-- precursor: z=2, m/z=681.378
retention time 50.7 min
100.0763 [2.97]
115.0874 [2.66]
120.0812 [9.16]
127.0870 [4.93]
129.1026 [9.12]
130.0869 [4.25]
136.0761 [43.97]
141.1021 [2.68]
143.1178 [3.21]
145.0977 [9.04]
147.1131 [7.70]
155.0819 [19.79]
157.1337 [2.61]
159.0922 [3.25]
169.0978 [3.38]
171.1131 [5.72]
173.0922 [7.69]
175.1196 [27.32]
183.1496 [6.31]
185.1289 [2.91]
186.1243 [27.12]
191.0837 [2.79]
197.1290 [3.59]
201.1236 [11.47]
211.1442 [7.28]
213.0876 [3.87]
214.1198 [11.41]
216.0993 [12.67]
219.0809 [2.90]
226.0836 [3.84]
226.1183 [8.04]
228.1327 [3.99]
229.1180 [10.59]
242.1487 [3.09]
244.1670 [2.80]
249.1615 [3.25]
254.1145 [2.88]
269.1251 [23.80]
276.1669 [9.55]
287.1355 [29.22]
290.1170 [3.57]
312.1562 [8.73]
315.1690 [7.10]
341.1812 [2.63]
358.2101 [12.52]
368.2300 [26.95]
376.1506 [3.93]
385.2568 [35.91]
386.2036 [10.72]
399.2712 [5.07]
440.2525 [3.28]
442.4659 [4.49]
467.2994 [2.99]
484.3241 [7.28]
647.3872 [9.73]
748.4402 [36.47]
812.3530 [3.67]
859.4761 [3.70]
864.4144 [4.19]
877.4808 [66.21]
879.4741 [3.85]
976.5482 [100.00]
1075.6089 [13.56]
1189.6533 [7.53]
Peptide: ATNVVETYVPIR, 0.99
Mods: none
Molecular formula: C61H100N16O19
Bonds covered: 9 of 11
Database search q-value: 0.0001
Source protein: 5'-Nucleotidase C-terminal domain-containing protein (HMPREF9195_01411, A0AA87NRB0)
Position in protein: 498-509
Order taken from the database: A1-T2, P10-I11
Interpreted peaks:
mz,ion
136.0761,Imm-Y
145.0977,a2
155.0819,b2-H2O
173.0922,b2
175.1196,y1
183.1496,internal PI-CO
186.1243,internal NV-CO
197.1290,internal VP
201.1236,internal VE-CO
211.1442,internal PI
214.1198,internal NV
216.0993,internal TN
229.1180,internal VE
269.1251,b3-H2O
287.1355,b3
315.1690,internal TNV
358.2101,a4
368.2300,y3-NH3
385.2568,y3
386.2036,b4
467.2994,y4-NH3
484.3241,y4
647.3872,y5
748.4402,y6
859.4761,y7-H2O
877.4808,y7
976.5482,y8
1075.6089,y9
1189.6533,y10

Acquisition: The sample: organism: Treponema sp. T19; material: cell pellet. enzyme=trypsin. Note that the instrument was Q Exactive.